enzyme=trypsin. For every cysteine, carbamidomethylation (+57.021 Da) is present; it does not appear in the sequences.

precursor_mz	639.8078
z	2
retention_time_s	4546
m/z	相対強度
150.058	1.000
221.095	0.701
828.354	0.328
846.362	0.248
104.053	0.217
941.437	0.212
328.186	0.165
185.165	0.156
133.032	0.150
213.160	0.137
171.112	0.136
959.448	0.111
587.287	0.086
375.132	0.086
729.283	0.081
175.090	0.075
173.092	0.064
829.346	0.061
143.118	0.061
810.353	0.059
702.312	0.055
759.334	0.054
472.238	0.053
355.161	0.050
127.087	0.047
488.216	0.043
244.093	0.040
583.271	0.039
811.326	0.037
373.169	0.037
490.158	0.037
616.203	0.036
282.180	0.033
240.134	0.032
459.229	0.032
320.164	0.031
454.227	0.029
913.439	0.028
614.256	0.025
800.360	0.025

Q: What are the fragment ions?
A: 150.058 is y1, 221.095 is y2, 320.164 is y3, 213.160 is b2, 328.186 is b3, 459.229 is b4, 587.287 is b5, 702.312 is b6, 759.334 is b7, 846.362 is b8, 959.448 is b9, 828.354 is b8-18, 829.346 is b8-17, 941.437 is b9-18, 185.165 is a2, 143.118 is int. VA-28, 171.112 is int. VA, 244.093 is int. QD, 373.169 is int. DGSI, 375.132 is int. DMQ, 488.216 is int. LDMQ, 490.158 is int. DMQD, 104.053 is imm. M

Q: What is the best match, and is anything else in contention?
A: VLDMQDGSIVAM, probability 99%

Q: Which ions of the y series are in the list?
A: y1, y2 and y3.

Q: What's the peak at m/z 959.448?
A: The peak at m/z 959.448 belongs to b9, i.e. the first 9 residues (VLDMQDGSI), charge 1+.

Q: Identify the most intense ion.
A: The signal at m/z 150.058 is annotated y1: the last residue (M), charge 1+.

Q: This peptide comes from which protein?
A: Translation elongation factor IF5A C-terminal domain-containing protein (SMACR_01601, A0A8S8ZZ67), residues 108 to 119.